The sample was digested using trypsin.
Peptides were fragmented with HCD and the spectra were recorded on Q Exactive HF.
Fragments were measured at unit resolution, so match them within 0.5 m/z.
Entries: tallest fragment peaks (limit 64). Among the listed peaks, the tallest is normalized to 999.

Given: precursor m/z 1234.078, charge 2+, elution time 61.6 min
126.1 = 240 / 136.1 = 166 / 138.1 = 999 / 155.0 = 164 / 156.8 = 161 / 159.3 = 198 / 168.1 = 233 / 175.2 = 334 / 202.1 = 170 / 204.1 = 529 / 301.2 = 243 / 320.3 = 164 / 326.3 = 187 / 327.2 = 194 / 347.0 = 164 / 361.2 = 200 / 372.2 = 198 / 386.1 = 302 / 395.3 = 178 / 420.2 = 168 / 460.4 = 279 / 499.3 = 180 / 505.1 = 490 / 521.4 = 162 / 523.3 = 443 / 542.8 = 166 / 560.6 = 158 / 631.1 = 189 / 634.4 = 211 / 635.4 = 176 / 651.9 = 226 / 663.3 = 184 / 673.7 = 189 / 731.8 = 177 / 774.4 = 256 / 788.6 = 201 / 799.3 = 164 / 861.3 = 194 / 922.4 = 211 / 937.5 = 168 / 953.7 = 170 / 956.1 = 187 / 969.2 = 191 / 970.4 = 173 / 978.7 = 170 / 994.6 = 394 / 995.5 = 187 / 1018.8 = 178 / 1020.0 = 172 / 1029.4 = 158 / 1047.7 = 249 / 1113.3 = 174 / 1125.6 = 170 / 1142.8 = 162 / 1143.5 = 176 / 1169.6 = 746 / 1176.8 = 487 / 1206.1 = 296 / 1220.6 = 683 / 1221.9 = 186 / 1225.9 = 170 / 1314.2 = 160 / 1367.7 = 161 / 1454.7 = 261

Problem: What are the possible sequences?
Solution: EANAHEFITSFPEGYNTVVGER
Confidence: high

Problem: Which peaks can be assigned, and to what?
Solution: 136.1 -> imm(Y), 175.2 -> y1, 361.2 -> y3, 386.1 -> b4, 460.4 -> y4, 523.3 -> b5, 634.4 -> b6-18, 774.4 -> y7, 799.3 -> b7, 937.5 -> y8, 994.6 -> y9, 1169.6 -> y21(2+), 1220.6 -> y11, 1367.7 -> y12, 1454.7 -> y13

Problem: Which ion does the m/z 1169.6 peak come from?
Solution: What appears at m/z 1169.6 is y21(2+), namely the last 21 residues (ANAHEFITSFPEGYNTVVGER), charge 2+.

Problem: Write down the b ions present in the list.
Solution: b4, b5 and b7.